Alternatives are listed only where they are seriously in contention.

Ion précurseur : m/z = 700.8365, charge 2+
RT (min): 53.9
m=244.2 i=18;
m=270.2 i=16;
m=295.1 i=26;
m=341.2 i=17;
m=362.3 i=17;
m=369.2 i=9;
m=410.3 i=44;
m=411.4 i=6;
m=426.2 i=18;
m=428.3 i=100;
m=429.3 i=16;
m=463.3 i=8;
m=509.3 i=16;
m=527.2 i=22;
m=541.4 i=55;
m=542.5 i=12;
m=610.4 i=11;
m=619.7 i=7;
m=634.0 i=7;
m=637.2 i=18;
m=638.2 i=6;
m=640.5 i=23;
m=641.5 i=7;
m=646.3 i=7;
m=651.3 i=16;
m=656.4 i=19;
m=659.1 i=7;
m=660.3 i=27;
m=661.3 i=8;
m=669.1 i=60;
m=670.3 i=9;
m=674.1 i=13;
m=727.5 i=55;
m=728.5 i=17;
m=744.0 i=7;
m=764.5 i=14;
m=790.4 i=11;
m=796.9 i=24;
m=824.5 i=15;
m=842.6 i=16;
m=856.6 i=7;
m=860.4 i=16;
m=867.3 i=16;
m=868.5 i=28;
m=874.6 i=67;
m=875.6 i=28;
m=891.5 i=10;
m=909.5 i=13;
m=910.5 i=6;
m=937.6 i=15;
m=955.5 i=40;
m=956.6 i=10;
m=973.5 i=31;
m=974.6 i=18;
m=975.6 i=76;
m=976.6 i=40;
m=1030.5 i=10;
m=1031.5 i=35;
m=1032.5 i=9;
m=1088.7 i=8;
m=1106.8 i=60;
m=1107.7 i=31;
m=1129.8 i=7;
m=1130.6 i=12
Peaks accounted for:
244.2,y2
295.1,b2
410.3,y4-H2O
426.2,b3
428.3,y4
429.3,y4 iso1
509.3,b4-H2O
527.2,b4
541.4,y5
542.5,y5 iso1
640.5,y6
641.5,y6 iso1
646.3,a5
727.5,y7
728.5,y7 iso1
856.6,y8-H2O
860.4,b7
874.6,y8
875.6,y8 iso1
955.5,b8-H2O
956.6,b8-H2O iso1
973.5,b8
974.6,b8 iso1
975.6,y9
976.6,y9 iso1
1088.7,y10-H2O
1106.8,y10
1107.7,y10 iso1
Sequence: M(ox)M(ox)MTFSVIPSPK
Probability: 98%
Modified residues: oxidation on M1 and oxidation on M2
Formula: C61H101N13O18S3
Calculated mass: 1399.6550 Da
Backbone bonds with an ion: 8 of 11
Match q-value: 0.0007
Observed mass: 1399.658 Da

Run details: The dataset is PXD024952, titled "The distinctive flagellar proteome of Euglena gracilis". The sample is from Euglena gracilis. Proteomic study of the flagella and pellicle of the photosynthetic protist Euglena gracilis. Isolated flagellar and pellicle fractions were each compared with whole cell lysate, three replicates each, to find proteins enriched in each fraction. Sample details: strain: Z1; medium: Hutner's medium; material: flagellar fraction. The proteins were cleaved with trypsin. Mass spectrometer: LTQ Orbitrap Velos. Fragmentation method: CID. The fragment scans are low resolution (about ±0.5 m/z).